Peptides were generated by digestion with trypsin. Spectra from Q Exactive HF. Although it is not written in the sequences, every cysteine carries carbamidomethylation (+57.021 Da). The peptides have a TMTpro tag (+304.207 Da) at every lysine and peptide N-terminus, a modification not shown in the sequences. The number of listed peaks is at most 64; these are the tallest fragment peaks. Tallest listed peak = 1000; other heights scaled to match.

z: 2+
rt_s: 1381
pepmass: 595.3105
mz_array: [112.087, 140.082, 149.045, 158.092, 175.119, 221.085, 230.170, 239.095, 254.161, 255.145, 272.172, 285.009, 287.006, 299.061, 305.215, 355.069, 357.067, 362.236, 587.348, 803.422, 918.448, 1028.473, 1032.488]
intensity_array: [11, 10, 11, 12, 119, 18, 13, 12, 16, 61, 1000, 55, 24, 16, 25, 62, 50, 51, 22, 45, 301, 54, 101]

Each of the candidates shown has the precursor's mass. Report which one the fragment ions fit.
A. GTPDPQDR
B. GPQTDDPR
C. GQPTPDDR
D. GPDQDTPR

B. Count the b and y ions that match: 2 for A, 6 for B, 3 for C and 4 for D.

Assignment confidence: very high, 99%
Identified fragments: {"175.119": "y1", "272.172": "y2", "362.236": "b1", "587.348": "b3", "803.422": "b5", "918.448": "b6", "158.092": "y1-NH3", "254.161": "y2-H2O", "255.145": "y2-NH3", "112.087": "immonium R-NH3", "305.215": "cleaved tag"}